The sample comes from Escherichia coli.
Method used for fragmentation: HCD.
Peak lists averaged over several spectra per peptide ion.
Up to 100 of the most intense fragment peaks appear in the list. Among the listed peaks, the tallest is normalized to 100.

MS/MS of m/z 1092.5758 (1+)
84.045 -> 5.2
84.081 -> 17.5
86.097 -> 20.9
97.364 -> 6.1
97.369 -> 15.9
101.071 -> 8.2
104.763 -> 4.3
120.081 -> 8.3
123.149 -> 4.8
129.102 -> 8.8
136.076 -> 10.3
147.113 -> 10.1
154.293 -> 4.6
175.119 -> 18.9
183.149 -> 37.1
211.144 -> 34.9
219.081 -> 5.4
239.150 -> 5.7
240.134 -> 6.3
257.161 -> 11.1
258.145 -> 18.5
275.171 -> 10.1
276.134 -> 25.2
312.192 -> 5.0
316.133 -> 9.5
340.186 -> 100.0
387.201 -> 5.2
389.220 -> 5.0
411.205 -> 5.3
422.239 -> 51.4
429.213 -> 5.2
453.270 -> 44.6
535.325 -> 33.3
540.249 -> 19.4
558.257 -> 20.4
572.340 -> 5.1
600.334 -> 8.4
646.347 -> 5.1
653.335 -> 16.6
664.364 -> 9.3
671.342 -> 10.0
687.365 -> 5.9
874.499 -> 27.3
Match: SMPIELFQK (prob. 0.99)
Modifications: none; Molecular formula: C50H81N11O14S; Calculated monoisotopic mass: 1091.5685 Da; Taxon: Escherichia coli; Order not fixed by the main ion series: S1-M2
Labelled peaks:
m/z 84.045: Imm-E-H2O
m/z 84.081: Imm-K-NH3
m/z 86.097: Imm-L/I
m/z 101.071: Imm-Q
m/z 120.081: Imm-F
m/z 129.102: y1-H2O+
m/z 147.113: y1+
m/z 219.081: b2+
m/z 257.161: y2-H2O+
m/z 275.171: y2+
m/z 316.133: b3+
m/z 340.186: int PIE
m/z 389.220: int LFQ
m/z 411.205: b4-H2O+
m/z 422.239: y3+
m/z 429.213: b4+
m/z 453.270: int PIEL
m/z 535.325: y4+
m/z 540.249: b5-H2O+
m/z 558.257: b5+
m/z 600.334: int PIELF
m/z 646.347: y5-H2O+
m/z 653.335: b6-H2O+
m/z 664.364: y5+
m/z 671.342: b6+
m/z 874.499: y7+